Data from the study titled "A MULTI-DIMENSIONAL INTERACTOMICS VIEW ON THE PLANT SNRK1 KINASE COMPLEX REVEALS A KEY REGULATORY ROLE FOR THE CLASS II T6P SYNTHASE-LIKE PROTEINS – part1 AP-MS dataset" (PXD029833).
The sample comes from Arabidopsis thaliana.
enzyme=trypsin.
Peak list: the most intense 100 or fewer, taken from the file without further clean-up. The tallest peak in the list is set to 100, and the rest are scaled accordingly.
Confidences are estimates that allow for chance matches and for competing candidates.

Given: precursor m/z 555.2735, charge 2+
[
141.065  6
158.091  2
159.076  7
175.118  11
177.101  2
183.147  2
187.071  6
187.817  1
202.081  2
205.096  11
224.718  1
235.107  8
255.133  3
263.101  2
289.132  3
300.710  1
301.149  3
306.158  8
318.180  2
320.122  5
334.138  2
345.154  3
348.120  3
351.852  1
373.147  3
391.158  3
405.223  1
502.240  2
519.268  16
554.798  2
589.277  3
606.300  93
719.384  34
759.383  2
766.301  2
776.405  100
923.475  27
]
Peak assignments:
- y7, 776.405
- y5, 606.300
- y6, 719.384
- y8, 923.475
- y4, 519.268
- y1, 175.118
- int(FG), 205.096
- int(DF-CO), 235.107
- y2, 306.158
- a2, 159.076
- b2, 187.071
- int(DFG), 320.122
- y2-NH3, 289.132
- int(SNV), 301.149
- b4, 391.158
- y5-NH3, 589.277
- b4-H2O, 373.147
- int(FG-CO), 177.101
- y7-NH3, 759.383
- int(DF), 263.101
- b3, 334.138
- int(SN), 202.081
- y4-NH3, 502.240
- int(FGL), 318.180
- y1-NH3, 158.091
- y3, 405.223
Assignment: ADFGLSNVMR [firm]
Monoisotopic mass: 1108.5335 Da | Mass error: -1.0 ppm | Share of listed intensity explained: 94% | Bond coverage: 8 of 9 | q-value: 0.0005 | Observed mass: 1108.532 Da | Stretches of unproven order: A1-D2